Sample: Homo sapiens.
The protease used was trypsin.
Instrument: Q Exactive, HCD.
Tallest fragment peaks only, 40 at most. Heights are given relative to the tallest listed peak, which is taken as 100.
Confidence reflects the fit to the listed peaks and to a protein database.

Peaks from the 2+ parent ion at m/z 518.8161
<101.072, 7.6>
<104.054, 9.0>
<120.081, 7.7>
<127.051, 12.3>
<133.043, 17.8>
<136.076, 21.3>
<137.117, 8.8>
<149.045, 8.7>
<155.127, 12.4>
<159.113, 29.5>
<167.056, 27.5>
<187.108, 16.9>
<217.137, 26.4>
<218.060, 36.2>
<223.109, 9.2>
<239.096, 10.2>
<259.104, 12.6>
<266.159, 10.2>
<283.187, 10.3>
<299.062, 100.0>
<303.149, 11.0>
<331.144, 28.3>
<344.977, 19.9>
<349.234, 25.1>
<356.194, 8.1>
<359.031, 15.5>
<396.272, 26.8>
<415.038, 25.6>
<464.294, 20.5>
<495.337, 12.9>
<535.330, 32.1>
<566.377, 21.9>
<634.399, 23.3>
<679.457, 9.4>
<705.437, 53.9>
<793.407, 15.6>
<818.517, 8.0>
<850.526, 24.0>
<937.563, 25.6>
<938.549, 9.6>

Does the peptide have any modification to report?
Yes, report a heavy SILAC label on K10.

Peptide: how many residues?
10 residues.

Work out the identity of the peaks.
159.113 a2; 396.272 y3; 937.563 y9; 850.526 y8; 566.377 y5; 187.108 b2; 495.337 y4; 259.104 int. SGN; 155.127 y1; 283.187 y2; 266.159 y2-NH3; 679.457 y6; 137.117 y1-H2O; 356.194 int. GNLA; 101.072 imm(Q)

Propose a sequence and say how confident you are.
- VSGNLAVIQK(+8.01), near certain, 99%